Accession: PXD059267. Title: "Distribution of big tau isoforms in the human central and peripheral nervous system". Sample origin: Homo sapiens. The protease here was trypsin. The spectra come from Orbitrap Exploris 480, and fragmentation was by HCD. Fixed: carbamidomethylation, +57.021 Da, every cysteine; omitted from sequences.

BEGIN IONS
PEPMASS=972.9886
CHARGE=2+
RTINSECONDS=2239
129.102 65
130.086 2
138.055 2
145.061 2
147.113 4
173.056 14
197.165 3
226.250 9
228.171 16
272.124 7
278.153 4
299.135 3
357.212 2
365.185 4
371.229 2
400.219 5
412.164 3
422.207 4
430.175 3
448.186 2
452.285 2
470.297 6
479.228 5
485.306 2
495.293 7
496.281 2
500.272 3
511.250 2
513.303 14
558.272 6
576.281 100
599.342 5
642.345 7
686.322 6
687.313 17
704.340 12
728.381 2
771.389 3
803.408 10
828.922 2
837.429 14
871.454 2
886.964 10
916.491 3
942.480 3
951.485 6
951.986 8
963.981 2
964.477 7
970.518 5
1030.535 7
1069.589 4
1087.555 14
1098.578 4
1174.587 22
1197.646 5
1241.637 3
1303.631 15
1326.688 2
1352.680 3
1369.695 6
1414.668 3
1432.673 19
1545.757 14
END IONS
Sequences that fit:
1. [Carbamyl]-EVKLEESGGGLVQPGGSMK	very likely
Mods: carbamylation on the N-terminus
Monoisotopic mass: 1943.9622 Da
Precursor mass error: +0.2 ppm
Explained intensity: 87%
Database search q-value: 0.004
Peak labels: {"y1-H2O": 129.102, "y1-NH3": 130.086, "a1": 145.061, "y1": 147.113, "b1": 173.056, "int VK": 228.171, "b2": 272.124, "y2": 278.153, "int PGGS": 299.135, "y3": 365.185, "int KLE": 371.229, "b3": 400.219, "y4": 422.207, "int PGGSM": 430.175, "int VKLE": 470.297, "y5": 479.228, "a4": 485.306, "b4-H2O": 495.293, "b4-NH3": 496.281, "int KLEE": 500.272, "b4": 513.303, "y6-H2O": 558.272, "y6": 576.281, "b5": 642.345, "y7-H2O": 686.322, "y7-NH3": 687.313, "y7": 704.340, "b6": 771.389, "y8": 803.408, "y17-NH3++": 828.922, "y17++": 837.429, "y18++": 886.964, "y9": 916.491, "prec-H2O++": 963.981, "prec-NH3++": 964.477, "y11": 1030.535, "y12": 1087.555, "y13": 1174.587, "b12": 1241.637, "y14": 1303.631, "b13-NH3": 1352.680, "b13": 1369.695, "y15-H2O": 1414.668, "y15": 1432.673, "y16": 1545.757}